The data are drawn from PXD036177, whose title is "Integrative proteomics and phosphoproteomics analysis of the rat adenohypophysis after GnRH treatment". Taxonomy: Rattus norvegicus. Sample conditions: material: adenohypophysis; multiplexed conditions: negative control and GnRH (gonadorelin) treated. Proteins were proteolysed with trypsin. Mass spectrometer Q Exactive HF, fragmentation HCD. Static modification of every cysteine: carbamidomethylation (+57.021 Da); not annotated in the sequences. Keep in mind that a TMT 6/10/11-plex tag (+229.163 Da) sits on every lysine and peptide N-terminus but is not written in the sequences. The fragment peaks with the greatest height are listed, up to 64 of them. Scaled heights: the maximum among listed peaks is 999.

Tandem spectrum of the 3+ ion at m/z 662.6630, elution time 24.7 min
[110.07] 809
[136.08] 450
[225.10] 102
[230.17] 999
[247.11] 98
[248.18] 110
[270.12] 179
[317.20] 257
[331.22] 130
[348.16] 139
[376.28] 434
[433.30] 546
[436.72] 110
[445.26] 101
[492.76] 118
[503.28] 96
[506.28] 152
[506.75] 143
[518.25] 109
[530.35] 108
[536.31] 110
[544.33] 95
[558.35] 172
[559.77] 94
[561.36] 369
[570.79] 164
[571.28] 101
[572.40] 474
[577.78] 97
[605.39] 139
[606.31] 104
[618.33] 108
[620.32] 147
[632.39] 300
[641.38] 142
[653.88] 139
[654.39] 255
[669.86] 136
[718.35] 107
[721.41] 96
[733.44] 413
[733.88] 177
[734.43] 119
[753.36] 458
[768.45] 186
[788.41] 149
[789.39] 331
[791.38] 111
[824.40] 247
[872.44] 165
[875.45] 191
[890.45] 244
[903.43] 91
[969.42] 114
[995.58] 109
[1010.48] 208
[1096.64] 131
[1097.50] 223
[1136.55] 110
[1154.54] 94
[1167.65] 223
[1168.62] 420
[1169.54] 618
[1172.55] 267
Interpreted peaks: 110.07: imm H, 136.08: imm Y, 230.17: cleaved tag, 270.12: y(2), 506.28: b(2), 506.75: b(7)^2, 570.79: b(9)^2, 620.32: b(10)^2, 669.86: b(11)^2, 733.88: b(12)^2, 788.41: b(5), 875.45: b(6), 903.43: y(8)
Putative peptide: FEPGQSHAGVVQYSHN
Assignment confidence: 0.85
Theoretical neutral mass: 1984.9594 Da
Error: +3.9 ppm
Backbone bonds with an ion: 10 of 15
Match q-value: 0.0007
Order not fixed by the main ion series: F1-E2, P3-Q5, Y13-S14, H15-N16